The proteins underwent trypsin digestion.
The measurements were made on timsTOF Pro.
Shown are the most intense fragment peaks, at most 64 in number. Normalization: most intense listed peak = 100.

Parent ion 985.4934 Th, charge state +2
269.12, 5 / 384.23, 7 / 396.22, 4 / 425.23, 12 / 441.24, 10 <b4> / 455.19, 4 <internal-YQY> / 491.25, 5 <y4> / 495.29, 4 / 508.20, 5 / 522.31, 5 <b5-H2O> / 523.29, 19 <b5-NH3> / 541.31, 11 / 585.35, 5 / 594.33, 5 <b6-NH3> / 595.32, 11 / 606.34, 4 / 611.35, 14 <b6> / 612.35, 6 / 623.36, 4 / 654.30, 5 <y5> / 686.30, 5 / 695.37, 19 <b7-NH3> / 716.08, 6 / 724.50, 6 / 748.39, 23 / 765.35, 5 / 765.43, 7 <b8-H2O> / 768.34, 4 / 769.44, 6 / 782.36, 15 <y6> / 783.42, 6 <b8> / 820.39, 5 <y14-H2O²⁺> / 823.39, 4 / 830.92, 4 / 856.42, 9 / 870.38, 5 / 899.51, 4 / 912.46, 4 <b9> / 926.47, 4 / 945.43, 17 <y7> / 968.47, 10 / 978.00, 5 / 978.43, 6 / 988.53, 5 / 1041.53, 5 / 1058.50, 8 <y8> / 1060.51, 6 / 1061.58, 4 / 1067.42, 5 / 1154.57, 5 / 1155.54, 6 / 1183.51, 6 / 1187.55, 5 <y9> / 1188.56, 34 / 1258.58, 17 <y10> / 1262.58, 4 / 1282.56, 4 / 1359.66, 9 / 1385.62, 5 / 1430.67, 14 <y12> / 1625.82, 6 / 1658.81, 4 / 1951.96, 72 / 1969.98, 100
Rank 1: QIAQVATAELYQYDQTK
Reliability: almost certain
Calculated mass: 1968.9793 Da
Share of listed intensity explained: 29%
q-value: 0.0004
Precursor neutral mass: 1968.972 Da
Order not shown by the fragments: Q1-Q4, D14-K17